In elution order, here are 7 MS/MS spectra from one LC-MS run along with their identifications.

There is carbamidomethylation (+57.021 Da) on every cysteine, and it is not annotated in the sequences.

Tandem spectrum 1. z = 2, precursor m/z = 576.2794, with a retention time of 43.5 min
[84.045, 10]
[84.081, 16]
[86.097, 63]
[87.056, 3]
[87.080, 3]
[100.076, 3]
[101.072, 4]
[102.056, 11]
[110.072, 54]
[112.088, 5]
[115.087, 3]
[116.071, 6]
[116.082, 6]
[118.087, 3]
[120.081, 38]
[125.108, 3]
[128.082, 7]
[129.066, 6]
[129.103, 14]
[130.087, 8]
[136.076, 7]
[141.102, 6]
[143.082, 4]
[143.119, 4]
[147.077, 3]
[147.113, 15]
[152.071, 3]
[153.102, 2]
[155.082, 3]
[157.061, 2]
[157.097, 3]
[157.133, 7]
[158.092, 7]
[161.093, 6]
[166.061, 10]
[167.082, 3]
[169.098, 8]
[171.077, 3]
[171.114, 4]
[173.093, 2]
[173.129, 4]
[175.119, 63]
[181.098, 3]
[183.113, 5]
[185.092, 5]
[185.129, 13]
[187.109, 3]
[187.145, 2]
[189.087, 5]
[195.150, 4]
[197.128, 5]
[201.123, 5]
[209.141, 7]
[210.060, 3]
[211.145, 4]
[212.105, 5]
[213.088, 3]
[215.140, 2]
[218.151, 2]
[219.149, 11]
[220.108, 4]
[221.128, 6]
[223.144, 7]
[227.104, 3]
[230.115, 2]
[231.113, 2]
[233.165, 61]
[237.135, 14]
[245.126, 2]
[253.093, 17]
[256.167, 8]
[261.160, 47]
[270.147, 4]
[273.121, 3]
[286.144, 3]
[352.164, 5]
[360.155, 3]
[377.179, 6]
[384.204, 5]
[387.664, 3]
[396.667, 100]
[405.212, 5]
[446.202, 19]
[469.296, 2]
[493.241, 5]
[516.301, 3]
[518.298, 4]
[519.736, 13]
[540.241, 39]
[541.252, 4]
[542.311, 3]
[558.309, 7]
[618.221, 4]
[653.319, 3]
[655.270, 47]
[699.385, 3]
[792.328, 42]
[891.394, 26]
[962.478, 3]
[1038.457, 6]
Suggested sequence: IFVHDYSDR, 99%
Molecular formula: C52H74N14O16
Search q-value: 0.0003
Protein's organism: Caenorhabditis elegans
Residues the ladder does not order: S7-D8
Matched peaks:
86.097  immonium L/I
110.072  immonium H
112.088  immonium R-NH3
120.081  immonium F
136.076  immonium Y
158.092  y1-NH3+
175.119  y1+
209.141  internal-VH-CO
233.165  a2+
237.135  internal-VH
253.093  internal-HD
261.160  b2+
273.121  y2-NH3+
352.164  internal-VHD
360.155  y3-NH3+
377.179  y3+
384.204  internal-FVH
387.664  y6-H2O++
396.667  y6++
446.202  y7++
519.736  y8++
540.241  y4+
655.270  y5+
792.328  y6+
891.394  y7+
1038.457  y8+

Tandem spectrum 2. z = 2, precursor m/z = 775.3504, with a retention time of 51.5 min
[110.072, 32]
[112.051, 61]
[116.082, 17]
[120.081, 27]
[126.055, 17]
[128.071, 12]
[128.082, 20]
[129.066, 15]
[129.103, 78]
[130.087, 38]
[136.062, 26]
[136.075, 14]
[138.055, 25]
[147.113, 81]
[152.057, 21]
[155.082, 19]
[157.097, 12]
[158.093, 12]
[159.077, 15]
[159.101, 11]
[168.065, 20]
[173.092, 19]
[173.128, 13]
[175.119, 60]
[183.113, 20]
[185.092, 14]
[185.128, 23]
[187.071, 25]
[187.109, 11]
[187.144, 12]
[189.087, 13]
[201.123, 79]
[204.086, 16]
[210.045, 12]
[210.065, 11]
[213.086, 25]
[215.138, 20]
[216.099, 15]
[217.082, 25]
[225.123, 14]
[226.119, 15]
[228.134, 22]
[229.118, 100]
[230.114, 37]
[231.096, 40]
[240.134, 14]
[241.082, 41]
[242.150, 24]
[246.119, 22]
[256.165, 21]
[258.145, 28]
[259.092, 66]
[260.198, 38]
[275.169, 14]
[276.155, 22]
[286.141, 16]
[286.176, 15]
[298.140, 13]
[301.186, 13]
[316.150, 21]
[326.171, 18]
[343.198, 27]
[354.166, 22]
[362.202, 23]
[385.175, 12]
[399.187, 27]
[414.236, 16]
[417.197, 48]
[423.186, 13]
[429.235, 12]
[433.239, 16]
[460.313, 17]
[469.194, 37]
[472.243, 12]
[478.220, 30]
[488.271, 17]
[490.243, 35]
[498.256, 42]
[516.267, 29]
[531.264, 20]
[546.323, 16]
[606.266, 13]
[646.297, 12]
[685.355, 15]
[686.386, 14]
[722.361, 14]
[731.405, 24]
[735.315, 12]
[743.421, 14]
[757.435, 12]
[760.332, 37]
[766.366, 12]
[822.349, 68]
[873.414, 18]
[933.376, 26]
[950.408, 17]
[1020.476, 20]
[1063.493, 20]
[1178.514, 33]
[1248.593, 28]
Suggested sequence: EELDLQSEQSDEK, 99%
Molecular formula: C62H100N16O30
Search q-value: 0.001
Protein's organism: Caenorhabditis elegans
Residues the ladder does not order: S10-D11
Matched peaks:
129.103  y1-H2O+
130.087  y1-NH3+
147.113  y1+
231.096  a2+
241.082  b2-H2O+
258.145  y2-H2O+
259.092  b2+
276.155  y2+
354.166  b3-H2O+
469.194  b4-H2O+
478.220  y4+
606.266  y5+
646.297  y11++
735.315  y6+
822.349  y7+
933.376  y8-NH3+
950.408  y8+
1063.493  y9+
1178.514  y10+

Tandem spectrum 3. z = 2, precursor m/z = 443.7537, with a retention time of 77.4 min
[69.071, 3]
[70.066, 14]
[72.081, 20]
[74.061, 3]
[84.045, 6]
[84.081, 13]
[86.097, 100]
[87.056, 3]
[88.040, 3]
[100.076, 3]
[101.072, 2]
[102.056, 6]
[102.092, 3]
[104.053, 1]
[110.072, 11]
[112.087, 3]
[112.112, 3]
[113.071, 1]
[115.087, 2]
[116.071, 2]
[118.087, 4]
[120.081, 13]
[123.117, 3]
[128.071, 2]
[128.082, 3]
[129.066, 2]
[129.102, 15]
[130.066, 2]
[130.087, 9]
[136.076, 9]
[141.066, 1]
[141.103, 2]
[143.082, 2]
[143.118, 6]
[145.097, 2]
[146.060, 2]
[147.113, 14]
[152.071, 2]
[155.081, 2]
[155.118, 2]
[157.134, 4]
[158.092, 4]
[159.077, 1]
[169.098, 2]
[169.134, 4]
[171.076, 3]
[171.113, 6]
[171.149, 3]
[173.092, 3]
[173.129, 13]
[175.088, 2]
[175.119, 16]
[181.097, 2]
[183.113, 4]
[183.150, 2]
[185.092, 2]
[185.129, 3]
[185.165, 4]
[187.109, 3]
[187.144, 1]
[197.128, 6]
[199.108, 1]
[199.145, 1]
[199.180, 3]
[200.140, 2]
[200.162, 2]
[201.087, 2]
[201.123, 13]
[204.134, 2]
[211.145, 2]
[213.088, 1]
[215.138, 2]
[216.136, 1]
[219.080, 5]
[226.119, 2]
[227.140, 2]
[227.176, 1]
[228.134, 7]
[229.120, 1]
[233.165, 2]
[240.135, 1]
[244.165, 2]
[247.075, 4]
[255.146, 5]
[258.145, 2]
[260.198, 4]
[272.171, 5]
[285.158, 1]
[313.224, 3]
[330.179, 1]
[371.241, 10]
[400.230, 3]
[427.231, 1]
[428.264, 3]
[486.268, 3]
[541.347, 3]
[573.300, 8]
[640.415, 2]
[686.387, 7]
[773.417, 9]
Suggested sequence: ISLSDVPR, 99%
Molecular formula: C38H67N11O13
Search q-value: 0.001
Protein's organism: Caenorhabditis elegans
Residues the ladder does not order: none
Matched peaks:
70.066  immonium P
72.081  immonium V
86.097  immonium L/I
88.040  immonium D
112.087  immonium R-NH3
158.092  y1-NH3+
169.134  internal-VP-CO
173.129  a2+
175.119  y1+
183.113  b2-H2O+
197.128  internal-VP
201.123  b2+
255.146  y2-NH3+
272.171  y2+
371.241  y3+
486.268  y4+
573.300  y5+
686.387  y6+
773.417  y7+

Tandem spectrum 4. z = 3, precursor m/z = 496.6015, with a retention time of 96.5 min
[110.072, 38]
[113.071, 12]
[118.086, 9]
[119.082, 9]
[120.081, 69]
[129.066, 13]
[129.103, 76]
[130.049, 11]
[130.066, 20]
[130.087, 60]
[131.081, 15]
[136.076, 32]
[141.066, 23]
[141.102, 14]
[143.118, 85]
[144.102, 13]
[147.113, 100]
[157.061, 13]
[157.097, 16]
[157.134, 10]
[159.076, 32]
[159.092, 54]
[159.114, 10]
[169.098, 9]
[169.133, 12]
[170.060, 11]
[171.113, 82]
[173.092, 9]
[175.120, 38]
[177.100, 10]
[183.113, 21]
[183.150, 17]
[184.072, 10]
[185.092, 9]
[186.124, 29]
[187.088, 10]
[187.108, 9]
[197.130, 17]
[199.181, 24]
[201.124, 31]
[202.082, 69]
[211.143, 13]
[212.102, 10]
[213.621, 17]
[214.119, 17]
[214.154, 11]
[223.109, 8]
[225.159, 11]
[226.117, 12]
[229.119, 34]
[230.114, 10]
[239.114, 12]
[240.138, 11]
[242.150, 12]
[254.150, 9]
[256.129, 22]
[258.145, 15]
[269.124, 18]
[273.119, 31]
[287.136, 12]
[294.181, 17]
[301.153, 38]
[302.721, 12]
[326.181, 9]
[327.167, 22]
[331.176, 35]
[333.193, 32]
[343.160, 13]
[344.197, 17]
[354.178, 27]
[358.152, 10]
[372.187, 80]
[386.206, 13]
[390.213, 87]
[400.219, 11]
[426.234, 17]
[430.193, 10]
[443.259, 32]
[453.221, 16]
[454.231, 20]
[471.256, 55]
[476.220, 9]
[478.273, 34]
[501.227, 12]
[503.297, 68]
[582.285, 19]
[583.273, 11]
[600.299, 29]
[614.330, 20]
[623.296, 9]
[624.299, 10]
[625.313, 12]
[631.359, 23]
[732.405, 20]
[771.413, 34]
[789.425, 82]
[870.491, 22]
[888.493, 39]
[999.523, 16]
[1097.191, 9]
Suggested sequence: VASNVEVGTQLGWK, 99%
Molecular formula: C66H106N18O21
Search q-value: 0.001
Protein's organism: Caenorhabditis elegans
Residues the ladder does not order: V1-A2
Matched peaks:
129.103  y1-H2O+
130.087  y1-NH3+
131.081  internal-AS-CO
141.066  internal-AS-H2O
143.118  a2+
147.113  y1+
157.097  internal-VG
159.076  internal-AS
159.092  immonium W
171.113  b2+
184.072  internal-SN-H2O
186.124  internal-NV-CO
201.124  internal-VE-CO
202.082  internal-SN
212.102  internal-TQ-H2O
214.119  internal-NV
214.154  internal-QL-CO
229.119  internal-VE
230.114  internal-TQ
242.150  internal-QL
258.145  b3+
269.124  internal-GTQ-H2O
273.119  internal-ASN
287.136  internal-GTQ
301.153  internal-SNV
333.193  y2+
343.160  internal-NVE
354.178  b4-H2O+
372.187  b4+
386.206  internal-VGTQ
390.213  y3+
400.219  internal-GTQL
430.193  internal-SNVE
443.259  a5+
454.231  b5-NH3+
471.256  b5+
503.297  y4+
582.285  b6-H2O+
583.273  b6-NH3+
600.299  b6+
614.330  y5-NH3+
631.359  y5+
732.405  y6+
771.413  y7-H2O+
789.425  y7+
870.491  y8-H2O+
888.493  y8+
999.523  y9-H2O+

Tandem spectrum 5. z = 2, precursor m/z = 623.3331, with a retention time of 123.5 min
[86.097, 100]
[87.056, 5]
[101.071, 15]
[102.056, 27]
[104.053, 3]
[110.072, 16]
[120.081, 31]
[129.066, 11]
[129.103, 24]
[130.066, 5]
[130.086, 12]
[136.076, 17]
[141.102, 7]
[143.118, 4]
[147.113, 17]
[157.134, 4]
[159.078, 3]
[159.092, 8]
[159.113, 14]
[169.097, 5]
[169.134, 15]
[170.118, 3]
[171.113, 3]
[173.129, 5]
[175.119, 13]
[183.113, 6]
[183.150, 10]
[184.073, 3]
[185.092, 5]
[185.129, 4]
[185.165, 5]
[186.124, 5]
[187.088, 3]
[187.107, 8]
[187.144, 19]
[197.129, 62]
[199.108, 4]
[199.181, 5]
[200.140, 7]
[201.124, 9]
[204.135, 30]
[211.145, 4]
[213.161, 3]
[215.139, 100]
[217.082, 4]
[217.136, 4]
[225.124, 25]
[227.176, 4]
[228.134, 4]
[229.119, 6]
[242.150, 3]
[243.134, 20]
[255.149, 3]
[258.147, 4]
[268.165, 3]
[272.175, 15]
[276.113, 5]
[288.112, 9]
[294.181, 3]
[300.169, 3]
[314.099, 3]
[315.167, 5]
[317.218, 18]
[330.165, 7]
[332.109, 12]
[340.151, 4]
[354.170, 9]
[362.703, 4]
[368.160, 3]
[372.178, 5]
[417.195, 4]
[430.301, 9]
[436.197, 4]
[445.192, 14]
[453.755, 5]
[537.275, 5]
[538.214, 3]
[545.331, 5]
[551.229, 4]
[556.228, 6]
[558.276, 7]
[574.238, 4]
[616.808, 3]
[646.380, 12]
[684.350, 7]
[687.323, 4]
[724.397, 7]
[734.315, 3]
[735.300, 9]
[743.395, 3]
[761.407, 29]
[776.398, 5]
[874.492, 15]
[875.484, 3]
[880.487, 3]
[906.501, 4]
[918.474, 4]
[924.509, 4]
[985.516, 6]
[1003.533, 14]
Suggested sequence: EIEIDTDLLGK, 99%
Molecular formula: C54H92N12O21
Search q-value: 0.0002
Protein's organism: Caenorhabditis elegans
Residues the ladder does not order: E1-I2
Matched peaks:
86.097  immonium L/I
102.056  a1+
129.103  y1-H2O+
130.086  y1-NH3+
143.118  internal-LG-CO
147.113  y1+
171.113  internal-LG
186.124  y2-H2O+
187.107  y2-NH3+
199.181  internal-LL-CO
201.124  internal-ID-CO
204.135  y2+
215.139  a2+
217.082  internal-DT
225.124  b2-H2O+
227.176  internal-LL
229.119  internal-ID
243.134  b2+
314.099  internal-DTD-H2O
317.218  y3+
330.165  internal-IDT
332.109  internal-DTD
354.170  b3-H2O+
372.178  b3+
430.301  y4+
445.192  internal-IDTD
545.331  y5+
646.380  y6+
743.395  y7-H2O+
761.407  y7+
874.492  y8+
985.516  y9-H2O+
1003.533  y9+

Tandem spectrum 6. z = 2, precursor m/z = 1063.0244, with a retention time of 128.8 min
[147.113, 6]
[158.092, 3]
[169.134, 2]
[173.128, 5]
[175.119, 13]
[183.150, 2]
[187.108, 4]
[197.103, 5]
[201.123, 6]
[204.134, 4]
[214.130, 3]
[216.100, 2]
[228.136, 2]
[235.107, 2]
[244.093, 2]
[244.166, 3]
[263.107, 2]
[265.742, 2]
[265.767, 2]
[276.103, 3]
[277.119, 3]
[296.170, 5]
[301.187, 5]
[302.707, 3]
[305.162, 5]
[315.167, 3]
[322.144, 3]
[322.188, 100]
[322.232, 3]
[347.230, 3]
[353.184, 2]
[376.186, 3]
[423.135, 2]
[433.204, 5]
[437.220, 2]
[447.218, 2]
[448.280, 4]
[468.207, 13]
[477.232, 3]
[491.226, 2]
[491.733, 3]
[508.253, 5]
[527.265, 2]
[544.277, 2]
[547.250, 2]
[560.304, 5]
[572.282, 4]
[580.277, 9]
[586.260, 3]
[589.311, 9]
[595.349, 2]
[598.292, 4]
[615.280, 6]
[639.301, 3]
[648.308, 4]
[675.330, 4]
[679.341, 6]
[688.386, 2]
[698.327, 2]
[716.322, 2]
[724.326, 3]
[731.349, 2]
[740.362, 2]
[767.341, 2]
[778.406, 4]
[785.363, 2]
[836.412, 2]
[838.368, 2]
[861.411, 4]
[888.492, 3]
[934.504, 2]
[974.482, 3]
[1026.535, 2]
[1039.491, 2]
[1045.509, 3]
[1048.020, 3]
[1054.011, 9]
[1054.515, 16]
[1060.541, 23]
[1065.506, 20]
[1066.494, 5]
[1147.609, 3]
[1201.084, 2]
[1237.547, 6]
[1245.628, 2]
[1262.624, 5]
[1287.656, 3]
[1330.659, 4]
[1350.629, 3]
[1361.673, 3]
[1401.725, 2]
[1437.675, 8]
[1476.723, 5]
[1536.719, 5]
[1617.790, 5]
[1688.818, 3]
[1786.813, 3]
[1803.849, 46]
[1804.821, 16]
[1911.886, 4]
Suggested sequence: GRVFEVSLGDLNNSEADFR, 99%
Molecular formula: C91H141N27O32
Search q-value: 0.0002
Protein's organism: Caenorhabditis elegans
Residues the ladder does not order: G1-R2, V3-E5, G9-D10, L11-N12, S14-E15
Matched peaks:
158.092  y1-NH3+
173.128  internal-SL-CO
175.119  y1+
187.108  internal-VS
197.103  b2-NH3+
201.123  internal-SL
214.130  b2+
228.136  internal-LN
277.119  internal-FE
296.170  b3-NH3+
305.162  y2-NH3+
322.188  y2+
376.186  internal-VFE
437.220  y3+
491.226  y4-NH3+
508.253  y4+
572.282  b5-NH3+
589.311  b5+
688.386  b6+
724.326  y6+
836.412  b16-NH3++
838.368  y7+
888.492  b8+
1054.011  prec-H2O++
1054.515  prec-NH3++
1060.541  b10+
1065.506  y9+
1237.547  y11+
1287.656  b12+
1350.629  y12+
1401.725  b13+
1437.675  y13+
1536.719  y14+
1617.790  b15+
1688.818  b16+
1786.813  b17-NH3+
1803.849  b17+
1911.886  y17+

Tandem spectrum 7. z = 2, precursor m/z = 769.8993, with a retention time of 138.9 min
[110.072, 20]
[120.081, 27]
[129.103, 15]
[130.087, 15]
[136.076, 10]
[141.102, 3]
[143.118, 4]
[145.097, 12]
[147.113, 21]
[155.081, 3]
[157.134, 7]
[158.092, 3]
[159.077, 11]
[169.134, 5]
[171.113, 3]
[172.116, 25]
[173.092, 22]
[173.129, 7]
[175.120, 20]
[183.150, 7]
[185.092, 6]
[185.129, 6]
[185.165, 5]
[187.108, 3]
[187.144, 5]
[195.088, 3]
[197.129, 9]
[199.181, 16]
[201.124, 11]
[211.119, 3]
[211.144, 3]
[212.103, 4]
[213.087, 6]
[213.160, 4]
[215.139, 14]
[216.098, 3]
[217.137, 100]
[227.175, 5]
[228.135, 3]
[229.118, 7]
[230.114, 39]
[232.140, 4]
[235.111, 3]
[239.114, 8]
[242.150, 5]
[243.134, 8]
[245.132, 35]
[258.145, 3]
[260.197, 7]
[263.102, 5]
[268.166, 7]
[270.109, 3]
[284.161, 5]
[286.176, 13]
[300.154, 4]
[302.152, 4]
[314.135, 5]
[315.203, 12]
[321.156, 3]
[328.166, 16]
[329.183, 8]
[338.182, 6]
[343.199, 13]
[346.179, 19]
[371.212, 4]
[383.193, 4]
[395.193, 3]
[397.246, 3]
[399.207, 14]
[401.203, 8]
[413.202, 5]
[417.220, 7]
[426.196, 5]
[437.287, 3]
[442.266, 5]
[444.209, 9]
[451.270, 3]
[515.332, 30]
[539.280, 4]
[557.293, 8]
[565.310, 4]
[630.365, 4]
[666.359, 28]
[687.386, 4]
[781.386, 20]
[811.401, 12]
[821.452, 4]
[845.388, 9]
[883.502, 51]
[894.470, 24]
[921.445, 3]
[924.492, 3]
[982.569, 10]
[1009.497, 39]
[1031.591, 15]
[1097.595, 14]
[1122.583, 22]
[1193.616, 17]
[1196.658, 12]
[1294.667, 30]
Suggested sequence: MITALDIDTNLYR, 99%
Molecular formula: C67H111N17O22S
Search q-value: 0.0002
Protein's organism: Caenorhabditis elegans
Residues the ladder does not order: M1-I2
Matched peaks:
136.076  immonium Y
158.092  y1-NH3+
175.120  y1+
217.137  a2+
245.132  b2+
268.166  internal-ITA-H2O
286.176  internal-ITA
300.154  internal-ALD
321.156  y2-NH3+
328.166  b3-H2O+
329.183  internal-TNL
338.182  y2+
346.179  b3+
399.207  b4-H2O+
401.203  internal-TALD
417.220  b4+
444.209  internal-IDTN
451.270  y3+
565.310  y4+
666.359  y5+
781.386  y6+
894.470  y7+
1009.497  y8+
1122.583  y9+
1193.616  y10+
1294.667  y11+
Probably co-isolated: TGAIVDVPVGDGLLGR, 2+, precursor 769.93. Ions: b2+ 159.077, b3+ 230.114, y2+ 232.140, b4+ 343.199, b5+ 442.266, y5+ 515.332, b6+ 557.293, y9+ 883.502, y10+ 982.569, y11+ 1097.595

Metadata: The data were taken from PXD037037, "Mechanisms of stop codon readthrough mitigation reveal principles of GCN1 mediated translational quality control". Species listed for the study: Caenorhabditis elegans and Homo sapiens. Protease used: trypsin. Instrument: Q Exactive HF (fragmentation by HCD).